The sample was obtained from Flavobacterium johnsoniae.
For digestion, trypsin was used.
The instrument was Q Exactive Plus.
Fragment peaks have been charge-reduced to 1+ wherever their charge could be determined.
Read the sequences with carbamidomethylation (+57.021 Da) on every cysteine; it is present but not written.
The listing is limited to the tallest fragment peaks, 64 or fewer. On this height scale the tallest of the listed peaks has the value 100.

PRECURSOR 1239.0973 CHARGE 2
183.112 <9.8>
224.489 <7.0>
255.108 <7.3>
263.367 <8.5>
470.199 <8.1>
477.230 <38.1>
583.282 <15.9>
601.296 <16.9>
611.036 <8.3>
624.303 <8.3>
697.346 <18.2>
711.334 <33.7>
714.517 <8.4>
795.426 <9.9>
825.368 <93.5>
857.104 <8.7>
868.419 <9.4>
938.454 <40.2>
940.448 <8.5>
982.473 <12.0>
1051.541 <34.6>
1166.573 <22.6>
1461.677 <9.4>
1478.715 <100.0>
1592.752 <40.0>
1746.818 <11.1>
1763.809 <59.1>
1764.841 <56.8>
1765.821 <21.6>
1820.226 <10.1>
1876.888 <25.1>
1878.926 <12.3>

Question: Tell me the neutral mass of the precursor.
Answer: M = (m/z − 1.00728) × 2 = 2476.180 Da.

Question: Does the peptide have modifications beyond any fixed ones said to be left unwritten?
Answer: No, none.

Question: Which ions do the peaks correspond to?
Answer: {"477.230": "y4", "624.303": "y5", "711.334": "y6", "825.368": "y7", "938.454": "y8", "1051.541": "y9", "1166.573": "y10", "1478.715": "y13", "1592.752": "y14", "1763.809": "y16", "1876.888": "y17", "601.296": "b6", "1461.677": "y13-NH3", "1746.818": "y16-NH3", "255.108": "b3-H2O", "470.199": "b5-H2O", "583.282": "b6-H2O", "697.346": "b7-NH3", "868.419": "b9-NH3", "982.473": "b10-NH3"}

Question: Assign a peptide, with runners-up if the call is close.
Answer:
#1 GSQTNLLGNNPSQDLINSFSNEK [high, 99%]